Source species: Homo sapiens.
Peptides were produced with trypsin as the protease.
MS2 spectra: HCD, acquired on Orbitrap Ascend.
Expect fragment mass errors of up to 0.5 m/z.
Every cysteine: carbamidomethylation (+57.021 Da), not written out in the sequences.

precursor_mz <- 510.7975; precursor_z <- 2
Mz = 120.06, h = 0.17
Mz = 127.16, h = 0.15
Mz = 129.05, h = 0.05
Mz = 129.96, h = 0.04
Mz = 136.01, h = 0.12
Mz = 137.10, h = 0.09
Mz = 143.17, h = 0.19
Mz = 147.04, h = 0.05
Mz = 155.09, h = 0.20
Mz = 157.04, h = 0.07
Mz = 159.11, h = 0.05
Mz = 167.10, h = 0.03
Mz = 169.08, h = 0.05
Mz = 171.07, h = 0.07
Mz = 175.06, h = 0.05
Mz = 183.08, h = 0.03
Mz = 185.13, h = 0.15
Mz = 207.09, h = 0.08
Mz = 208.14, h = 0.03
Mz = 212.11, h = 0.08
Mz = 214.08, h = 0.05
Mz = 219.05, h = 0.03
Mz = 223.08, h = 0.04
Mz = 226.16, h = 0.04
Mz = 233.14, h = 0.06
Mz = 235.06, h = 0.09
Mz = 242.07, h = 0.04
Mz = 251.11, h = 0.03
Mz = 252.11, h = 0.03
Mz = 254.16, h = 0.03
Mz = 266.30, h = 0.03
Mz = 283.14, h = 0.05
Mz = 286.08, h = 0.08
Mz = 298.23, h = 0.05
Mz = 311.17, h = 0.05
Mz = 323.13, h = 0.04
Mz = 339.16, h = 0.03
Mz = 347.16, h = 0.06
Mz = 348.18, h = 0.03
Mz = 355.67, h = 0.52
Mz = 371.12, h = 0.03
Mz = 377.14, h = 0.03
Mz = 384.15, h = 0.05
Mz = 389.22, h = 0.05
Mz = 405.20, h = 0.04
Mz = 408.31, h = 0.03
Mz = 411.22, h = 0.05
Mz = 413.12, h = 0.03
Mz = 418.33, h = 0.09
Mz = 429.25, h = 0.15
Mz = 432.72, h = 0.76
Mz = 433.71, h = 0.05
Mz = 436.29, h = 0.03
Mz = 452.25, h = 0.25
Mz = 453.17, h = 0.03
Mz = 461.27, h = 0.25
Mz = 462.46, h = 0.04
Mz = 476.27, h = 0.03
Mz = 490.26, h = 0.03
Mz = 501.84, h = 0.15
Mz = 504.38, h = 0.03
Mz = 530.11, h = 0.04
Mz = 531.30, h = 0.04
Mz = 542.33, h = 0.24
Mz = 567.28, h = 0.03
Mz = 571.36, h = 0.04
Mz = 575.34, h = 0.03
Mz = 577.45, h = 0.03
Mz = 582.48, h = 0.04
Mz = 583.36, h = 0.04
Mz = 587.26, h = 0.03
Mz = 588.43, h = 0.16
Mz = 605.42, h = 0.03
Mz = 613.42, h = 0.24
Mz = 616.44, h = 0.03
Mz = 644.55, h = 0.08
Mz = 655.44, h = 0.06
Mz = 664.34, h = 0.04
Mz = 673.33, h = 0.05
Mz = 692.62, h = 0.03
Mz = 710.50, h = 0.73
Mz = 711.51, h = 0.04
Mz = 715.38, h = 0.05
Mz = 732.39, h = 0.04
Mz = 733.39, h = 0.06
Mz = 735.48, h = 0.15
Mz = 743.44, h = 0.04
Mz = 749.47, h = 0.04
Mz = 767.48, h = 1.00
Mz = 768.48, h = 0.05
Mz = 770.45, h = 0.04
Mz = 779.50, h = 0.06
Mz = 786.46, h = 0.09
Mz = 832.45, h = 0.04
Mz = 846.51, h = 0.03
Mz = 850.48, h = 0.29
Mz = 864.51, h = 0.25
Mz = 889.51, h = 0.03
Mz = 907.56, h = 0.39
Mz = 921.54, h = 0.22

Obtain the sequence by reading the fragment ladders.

Precursor m/z 510.7975, charge 2+, neutral mass 1019.580 Da.

y series, read from the C-terminus, starting from water plus a proton (19.018):
y 185.13: +166.11 = a stretch of undetermined residues
y 298.23: +113.10 = L/I
y 429.25: +131.02 = M
y 542.33: +113.08 = L/I
y 613.42: +71.09 = A
y 710.50: +97.08 = P
y 767.48: +56.98 = G
y 864.51: +97.03 = P
y 921.54: +57.03 = G
Step from the last y ion to MH+: 99.05 = V

b ladder, starting at 1.007 for a proton, read from the N-terminus:
b 157.04: +156.03 = a gap, perhaps R, or G + V
b 254.16: +97.12 = P
b 311.17: +57.01 = G
b 408.31: +97.14 = P

Sequence with mass gaps: VGPGPALML<gap 166.11>. Read L as L or I.

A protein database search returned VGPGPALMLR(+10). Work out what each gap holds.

R(+10) weighs 166.109, for the gap of 166.11.
Total: 1019.583 Da calculated, 1019.580 Da from the precursor.

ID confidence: 99%
Peak identities:
129.05 → a2
157.04 → b2
167.10 → y1-H2O
185.13 → y1
226.16 → a3
254.16 → b3
298.23 → y2
311.17 → b4
355.67 → y6²⁺
408.31 → b5
411.22 → y3-H2O
429.25 → y3
432.72 → y8²⁺
461.27 → b6-H2O or y9²⁺
501.84 → prec-H2O²⁺
542.33 → y4
613.42 → y5
710.50 → y6
711.51 → y6 iso1
767.48 → y7
768.48 → y7 iso1
864.51 → y8
921.54 → y9